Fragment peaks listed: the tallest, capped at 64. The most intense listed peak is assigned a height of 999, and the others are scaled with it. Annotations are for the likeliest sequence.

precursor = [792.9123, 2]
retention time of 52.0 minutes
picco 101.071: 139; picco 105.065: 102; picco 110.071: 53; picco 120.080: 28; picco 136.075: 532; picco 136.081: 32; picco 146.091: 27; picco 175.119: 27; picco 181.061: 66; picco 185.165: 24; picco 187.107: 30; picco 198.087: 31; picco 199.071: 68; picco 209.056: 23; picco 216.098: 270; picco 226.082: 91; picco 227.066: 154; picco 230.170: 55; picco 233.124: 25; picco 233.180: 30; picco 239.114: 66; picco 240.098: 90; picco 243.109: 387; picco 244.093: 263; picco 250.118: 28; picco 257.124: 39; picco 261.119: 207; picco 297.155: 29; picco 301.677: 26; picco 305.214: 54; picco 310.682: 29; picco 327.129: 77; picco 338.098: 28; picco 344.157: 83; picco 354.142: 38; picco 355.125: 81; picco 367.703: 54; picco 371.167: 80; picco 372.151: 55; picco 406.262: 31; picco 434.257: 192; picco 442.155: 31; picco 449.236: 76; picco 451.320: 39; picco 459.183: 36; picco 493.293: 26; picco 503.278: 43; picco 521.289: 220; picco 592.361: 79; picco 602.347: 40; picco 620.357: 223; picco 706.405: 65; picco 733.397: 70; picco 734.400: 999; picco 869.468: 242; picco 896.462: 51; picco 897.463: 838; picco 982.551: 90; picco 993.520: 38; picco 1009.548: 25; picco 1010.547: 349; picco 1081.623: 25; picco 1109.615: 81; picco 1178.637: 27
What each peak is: 261.119 (y2) | 434.257 (b1) | 521.289 (b2) | 620.357 (b3) | 734.400 (b4) | 897.463 (b5) | 1010.547 (b6) | 1109.615 (b7) | 243.109 (y2-H2O) | 244.093 (y2-NH3) | 371.167 (y3-H2O) | 372.151 (y3-NH3) | 459.183 (y4-NH3) | 503.278 (b2-H2O) | 602.347 (b3-H2O) | 993.520 (b6-NH3) | 1178.637 (b8-H2O) | 406.262 (a1) | 493.293 (a2) | 592.361 (a3) | 706.405 (a4) | 869.468 (a5) | 982.551 (a6) | 1081.623 (a7) | 187.107 (internal-SV) | 198.087 (internal-SQ-H2O) | 216.098 (internal-SQ) | 257.124 (internal-QQ) | 344.157 (internal-SQQ) | 101.071 (Q immonium) | 136.075 (Y immonium) | 305.214 (tag ion)
Rank 1: (tmtpro)-ESVNYLVSQQN (99%)
Formula: C62[13C]7H110N16[15N]2O24
Precursor error: -1.0 ppm
Explained intensity: 78%
Cleavages seen: 8 of 10
Observed mass: 1583.810 Da
Peptide ends: one end was not made by the enzyme

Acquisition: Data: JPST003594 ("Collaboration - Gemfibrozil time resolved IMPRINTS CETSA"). Origin (species): Homo sapiens. Conditions of this sample: strain: PC3; fraction: 7. Digestion enzyme: trypsin. The spectra come from Q Exactive, and fragmentation was by HCD.